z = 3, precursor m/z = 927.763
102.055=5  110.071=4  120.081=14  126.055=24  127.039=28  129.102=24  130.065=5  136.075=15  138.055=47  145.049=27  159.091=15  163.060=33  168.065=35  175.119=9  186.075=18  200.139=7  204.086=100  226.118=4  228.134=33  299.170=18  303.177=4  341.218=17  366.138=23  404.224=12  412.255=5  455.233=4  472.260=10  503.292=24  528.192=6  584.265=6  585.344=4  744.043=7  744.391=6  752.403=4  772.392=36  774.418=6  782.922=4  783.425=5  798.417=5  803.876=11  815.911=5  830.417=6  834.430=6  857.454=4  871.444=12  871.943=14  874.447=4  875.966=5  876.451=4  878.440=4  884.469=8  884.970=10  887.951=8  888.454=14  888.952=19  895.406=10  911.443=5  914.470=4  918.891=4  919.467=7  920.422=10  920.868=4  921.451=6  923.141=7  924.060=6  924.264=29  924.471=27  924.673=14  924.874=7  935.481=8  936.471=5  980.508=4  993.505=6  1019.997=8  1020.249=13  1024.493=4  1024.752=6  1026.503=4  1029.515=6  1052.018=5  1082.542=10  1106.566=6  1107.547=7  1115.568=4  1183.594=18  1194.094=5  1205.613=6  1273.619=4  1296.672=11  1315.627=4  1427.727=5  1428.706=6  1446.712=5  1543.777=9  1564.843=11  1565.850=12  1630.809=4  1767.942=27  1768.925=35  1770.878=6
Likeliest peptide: LNLMLTFTN[Glycan:HexNAc2Hex5]ITQR
Assignment confidence: 0.90
PTMs: an N-glycan of composition HexNAc2Hex5 on N9; Chemical formula: C115H193N21O55S; Cleavages seen: 7 of 12; Measured neutral mass: 2780.267 Da
Annotated peaks: HexNAc oxonium (204.086) | HexNAc fragment oxonium (138.055) | HexNAc-2H2O oxonium (168.065) | b(2) (228.134) | Y1 (1767.942) | HexHexNAc oxonium (366.138) | HexNAc-H2O oxonium (186.075) | b(3) (341.218) | immonium F (120.081) | Y0 isotope (1565.850) | y(3) (404.224) | Y0 (1564.843) | Y1++ isotope (884.970) | b(4) (472.260) | y(1) (175.119) | Y1++ (884.469) | a(2) (200.139) | Hex2HexNAc oxonium (528.192) | Y0++ isotope (783.425) | b(5) (585.344) | y(8) (980.508) | b(4)-NH3 (455.233) | y(2) (303.177) | Y0++ (782.922)

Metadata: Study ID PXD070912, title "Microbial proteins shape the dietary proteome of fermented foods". Sample conditions: material: tempeh; extract: SDS lysate, S-Trap tryptic peptides. Enzyme used for proteolysis: trypsin. MS2 spectra: HCD, acquired on Orbitrap Exploris 480.